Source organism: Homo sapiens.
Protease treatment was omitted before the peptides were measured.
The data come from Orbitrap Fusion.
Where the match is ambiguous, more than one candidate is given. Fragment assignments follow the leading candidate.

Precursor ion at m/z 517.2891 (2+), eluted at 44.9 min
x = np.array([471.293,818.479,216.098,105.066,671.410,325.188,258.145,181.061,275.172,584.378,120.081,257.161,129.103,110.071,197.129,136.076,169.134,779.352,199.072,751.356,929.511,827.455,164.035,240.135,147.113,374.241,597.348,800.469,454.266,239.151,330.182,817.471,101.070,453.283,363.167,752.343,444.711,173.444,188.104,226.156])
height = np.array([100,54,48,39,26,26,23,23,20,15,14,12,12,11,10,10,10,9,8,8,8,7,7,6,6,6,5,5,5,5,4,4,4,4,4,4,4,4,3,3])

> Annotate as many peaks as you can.
147.113 is y1 +K, 275.172 is y2 +Q, 374.241 is y3 +V, 471.293 is y4 +P, 584.378 is y5 +L, 671.410 is y6 +S, 818.479 is y7 +F, 216.098 is b2 +SQ, 363.167 is b3 +F, 129.103 is y1-H2O, 257.161 is y2-H2O, 258.145 is y2-NH3, 453.283 is y4-H2O, 454.266 is y4-NH3, 800.469 is y7-H2O, 929.511 is y8-NH3, 199.072 is b2-NH3, 188.104 is a2, 169.134 is internal PV-CO, 197.129 is internal PV, 325.188 is internal PVQ, 101.070 is immonium Q, 120.081 is immonium F

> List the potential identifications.
SQFSLPVQK, probability 99%